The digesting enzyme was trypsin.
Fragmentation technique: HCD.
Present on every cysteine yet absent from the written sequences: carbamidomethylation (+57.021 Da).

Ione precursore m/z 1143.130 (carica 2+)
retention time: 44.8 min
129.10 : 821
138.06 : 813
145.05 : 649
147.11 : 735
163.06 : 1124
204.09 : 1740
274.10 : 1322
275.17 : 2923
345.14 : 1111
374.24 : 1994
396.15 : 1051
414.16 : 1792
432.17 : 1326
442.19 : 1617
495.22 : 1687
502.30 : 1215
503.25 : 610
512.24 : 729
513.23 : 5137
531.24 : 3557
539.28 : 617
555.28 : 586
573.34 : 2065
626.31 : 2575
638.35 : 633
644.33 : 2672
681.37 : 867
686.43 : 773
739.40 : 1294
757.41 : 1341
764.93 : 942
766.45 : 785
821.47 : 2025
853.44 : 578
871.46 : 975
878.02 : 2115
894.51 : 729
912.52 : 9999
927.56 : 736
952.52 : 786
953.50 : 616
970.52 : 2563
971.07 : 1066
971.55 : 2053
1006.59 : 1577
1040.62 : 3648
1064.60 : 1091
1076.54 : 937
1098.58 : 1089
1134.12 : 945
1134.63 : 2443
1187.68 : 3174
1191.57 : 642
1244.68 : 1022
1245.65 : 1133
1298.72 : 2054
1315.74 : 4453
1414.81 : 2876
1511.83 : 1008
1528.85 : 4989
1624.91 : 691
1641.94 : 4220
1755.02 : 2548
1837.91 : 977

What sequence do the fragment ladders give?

The uncharged mass of the precursor at m/z 1143.130 (2+) is 2284.245 Da.

y series, reading in from the C-terminus, initial value water plus a proton (19.018):
y1 147.11: +128.09 = K
y? 275.17: +128.06 = tentatively Q, or A + G, order unknown
y? 374.24: +99.07 = V
y? 502.30: +128.06 = Q
y? 573.34: +71.04 = A
y? 686.43: +113.09 = L/I
y? 912.52: +226.09 = tentatively E + P, order unknown
y? 1040.62: +128.10 = K
y? 1187.68: +147.06 = F
y? 1315.74: +128.06 = Q
y? 1414.81: +99.07 = V
y? 1528.85: +114.04 = N
y? 1641.94: +113.09 = L/I
y? 1755.02: +113.08 = L/I
Final y -> MH+: 530.23 = unidentified residues

b series (read from the N-terminus; start 1.007, a proton):
b? 274.10: +273.09 = tentatively S + W, order unknown
b? 345.14: +71.04 = A
b? 432.17: +87.03 = S
b? 531.24: +99.07 = V
b? 644.33: +113.09 = L/I
b? 757.41: +113.08 = L/I
b? 871.46: +114.05 = N
b? 970.52: +99.06 = V
b? 1098.58: +128.06 = Q
b? 1245.65: +147.07 = F

What the steps support is (273.09 Da)ASVLLNVQFK(226.09 Da)LAQV(128.06 Da)K; they leave the rest open. I and L are not distinguished.

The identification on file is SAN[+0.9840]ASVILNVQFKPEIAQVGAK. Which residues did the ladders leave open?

Gap 273.09 -> SAN[+0.9840] (273.096)
Gap 226.09 -> PE (226.095)
Gap 128.06 -> GA (128.059)
Peptide mass: 2284.243 Da (calculated).

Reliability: 99%
What each peak is: y1-18 at 129.10, y1 at 147.11, b3 at 274.10, y3 at 275.17, b4 at 345.14, y4 at 374.24, b5-18 at 414.16, b5 at 432.17, y5 at 502.30, a6 at 503.25, b6-18 at 513.23, b6 at 531.24, internal PEIAQ at 539.28, y6 at 573.34, b7-18 at 626.31, internal PEIAQV at 638.35, b7 at 644.33, y7 at 686.43, b8-18 at 739.40, b8 at 757.41, y14^2+ at 764.93, y15^2+ at 821.47, b9-18 at 853.44, b9 at 871.46, y16^2+ at 878.02, y9-18 at 894.51, y9 at 912.52, b10-18 at 952.52, b10-17 at 953.50, b10 at 970.52, y18^2+ at 971.07, y19^2+ at 1006.59, y10 at 1040.62, b11 at 1098.58, parent-18^2+ at 1134.12, parent-17^2+ at 1134.63, y11 at 1187.68, b12 at 1245.65, y12-17 at 1298.72, y12 at 1315.74, y13 at 1414.81, y14-17 at 1511.83, y14 at 1528.85, y15-17 at 1624.91, y15 at 1641.94, y16 at 1755.02